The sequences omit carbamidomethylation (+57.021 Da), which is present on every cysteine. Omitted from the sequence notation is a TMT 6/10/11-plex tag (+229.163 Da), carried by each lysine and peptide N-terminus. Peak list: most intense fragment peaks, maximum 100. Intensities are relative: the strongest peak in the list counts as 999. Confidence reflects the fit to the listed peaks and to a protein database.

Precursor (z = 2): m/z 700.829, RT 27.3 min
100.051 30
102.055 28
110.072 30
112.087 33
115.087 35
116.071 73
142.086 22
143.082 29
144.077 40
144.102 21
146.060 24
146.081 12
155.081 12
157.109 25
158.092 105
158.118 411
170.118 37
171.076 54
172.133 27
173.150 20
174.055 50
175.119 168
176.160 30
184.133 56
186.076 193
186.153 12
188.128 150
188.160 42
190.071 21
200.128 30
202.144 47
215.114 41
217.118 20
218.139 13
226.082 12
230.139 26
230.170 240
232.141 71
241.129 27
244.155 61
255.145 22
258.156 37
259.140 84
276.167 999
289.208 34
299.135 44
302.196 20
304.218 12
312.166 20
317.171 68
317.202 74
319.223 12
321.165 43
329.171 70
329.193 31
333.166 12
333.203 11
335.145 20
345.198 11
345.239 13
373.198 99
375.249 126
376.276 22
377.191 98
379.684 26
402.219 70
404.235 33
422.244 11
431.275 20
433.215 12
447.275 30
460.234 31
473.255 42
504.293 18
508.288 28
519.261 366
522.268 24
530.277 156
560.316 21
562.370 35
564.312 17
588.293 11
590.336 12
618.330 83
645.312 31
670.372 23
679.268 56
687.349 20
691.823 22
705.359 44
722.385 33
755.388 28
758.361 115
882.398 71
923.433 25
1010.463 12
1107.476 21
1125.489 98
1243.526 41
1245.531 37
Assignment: SSDVSW[Dioxidation]SDTR
Est. probability: 90%
Matched intensity: 44%
Bond coverage: 9 of 9
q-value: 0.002
From protein: Transcription elongation regulator 1 (Tcerg1, Q8CGF7)
Protein's organism: Mus musculus
Neutral mass: 1399.643 Da
Identified fragments: y1 = 175.119 | y2 = 276.167 | y7 = 882.398 | b1 = 317.202 | b2 = 404.235 | b3 = 519.261 | b4 = 618.330 | b5 = 705.359 | b6 = 923.433 | b7 = 1010.463 | b8 = 1125.489 | y1-H2O = 157.109 | y1-NH3 = 158.092 | y2-H2O = 258.156 | y2-NH3 = 259.140 | y5-NH3 = 679.268 | b5-H2O = 687.349 | b8-H2O = 1107.476 | a1 = 289.208 | a4 = 590.336 | prec-H2O++ = 691.823 | Imm-R-NH3 = 112.087 | tag ion = 230.170

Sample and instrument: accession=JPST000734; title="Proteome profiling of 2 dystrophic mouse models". The sample derives from Mus musculus. The proteins underwent trypsin digestion. Fragmentation by HCD; spectra measured on Q Exactive.